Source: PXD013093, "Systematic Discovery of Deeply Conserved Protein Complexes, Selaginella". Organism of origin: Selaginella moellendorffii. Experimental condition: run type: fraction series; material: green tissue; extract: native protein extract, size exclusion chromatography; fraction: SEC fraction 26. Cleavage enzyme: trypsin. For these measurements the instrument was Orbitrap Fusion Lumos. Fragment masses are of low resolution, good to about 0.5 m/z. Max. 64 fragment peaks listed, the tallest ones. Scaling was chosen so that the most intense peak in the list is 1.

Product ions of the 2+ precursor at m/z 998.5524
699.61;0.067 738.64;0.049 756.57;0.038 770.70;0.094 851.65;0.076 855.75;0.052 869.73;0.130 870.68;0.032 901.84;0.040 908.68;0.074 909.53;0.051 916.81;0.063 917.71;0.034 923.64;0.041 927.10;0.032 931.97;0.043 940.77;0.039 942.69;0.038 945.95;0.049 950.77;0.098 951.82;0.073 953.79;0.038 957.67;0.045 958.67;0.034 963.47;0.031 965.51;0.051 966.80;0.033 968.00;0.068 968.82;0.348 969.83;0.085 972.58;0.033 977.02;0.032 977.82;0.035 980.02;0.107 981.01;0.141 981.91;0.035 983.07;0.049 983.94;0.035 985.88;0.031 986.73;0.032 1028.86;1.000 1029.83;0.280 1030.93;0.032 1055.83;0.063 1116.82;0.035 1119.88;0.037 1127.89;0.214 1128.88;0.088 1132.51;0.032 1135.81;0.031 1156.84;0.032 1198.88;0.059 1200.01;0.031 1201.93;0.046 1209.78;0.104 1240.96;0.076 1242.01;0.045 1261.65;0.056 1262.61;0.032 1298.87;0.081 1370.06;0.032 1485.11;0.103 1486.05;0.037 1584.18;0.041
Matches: {"ELGLVDELVPAEAVLTTAR": "high"}
PTMs: none
Formula: C88H150N22O30
Calculated mass: 1995.0888 Da
Explained intensity: 57%
Bond coverage: 6 of 18
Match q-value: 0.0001
Residues whose order the peaks leave open: E1-L4, P10-R19
Fragment matches:
m/z 1028.86: y10
m/z 968.82: b9
m/z 1029.83: y10+i
m/z 1127.89: y11
m/z 869.73: b8
m/z 1485.11: y14
m/z 950.77: b9-18
m/z 1128.88: y11+i
m/z 969.83: b9+i
m/z 1240.96: y12
m/z 851.65: b8-18
m/z 951.82: b9-18+i
m/z 738.64: b7-18
m/z 1242.01: y12+i
m/z 1584.18: y15
m/z 940.77: a9
m/z 756.57: b7
m/z 1486.05: y14+i
m/z 870.68: b8+i
m/z 1370.06: y13